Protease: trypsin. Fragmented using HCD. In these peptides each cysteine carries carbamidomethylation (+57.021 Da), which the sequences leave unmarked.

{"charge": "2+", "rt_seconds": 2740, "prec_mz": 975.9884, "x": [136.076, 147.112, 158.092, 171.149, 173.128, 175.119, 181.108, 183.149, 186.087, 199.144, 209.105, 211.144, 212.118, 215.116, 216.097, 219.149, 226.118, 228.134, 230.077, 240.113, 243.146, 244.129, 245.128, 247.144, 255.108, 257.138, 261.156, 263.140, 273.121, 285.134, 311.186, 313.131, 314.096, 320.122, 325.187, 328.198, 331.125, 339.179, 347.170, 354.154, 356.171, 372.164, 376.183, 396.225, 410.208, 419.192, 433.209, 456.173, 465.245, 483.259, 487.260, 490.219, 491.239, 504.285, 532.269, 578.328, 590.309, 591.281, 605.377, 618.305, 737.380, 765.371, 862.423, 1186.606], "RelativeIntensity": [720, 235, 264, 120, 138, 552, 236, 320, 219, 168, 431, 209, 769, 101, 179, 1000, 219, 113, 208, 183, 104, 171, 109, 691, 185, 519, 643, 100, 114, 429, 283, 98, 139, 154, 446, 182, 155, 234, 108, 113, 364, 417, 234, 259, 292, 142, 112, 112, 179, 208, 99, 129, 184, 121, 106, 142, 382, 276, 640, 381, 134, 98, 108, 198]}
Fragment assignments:
219.149,a2
136.076,imm. Y
247.144,b2
261.156,y2
325.187,int PIN
372.164,int YAH
590.309,a5
618.305,b5
356.171,int AHF
410.208,b3
396.225,int PINA
147.112,y1
376.183,y3
483.259,int PINAS
1186.606,y11
255.108,int NAS-H2O
244.129,y2-NH3
331.125,int TND
737.380,a6
273.121,int NAS
862.423,b7
243.146,y2-H2O
765.371,b6
Peptide: FVYAHFPINASITNDNK
Probability: 0.99
Molecular formula: C90H131N23O26
Calculated monoisotopic mass: 1949.9636 Da
Bond coverage: 8 of 16
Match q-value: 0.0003
Observed mass: 1949.962 Da
Stretches of unproven order: F1-V2, A4-H5, I8-N14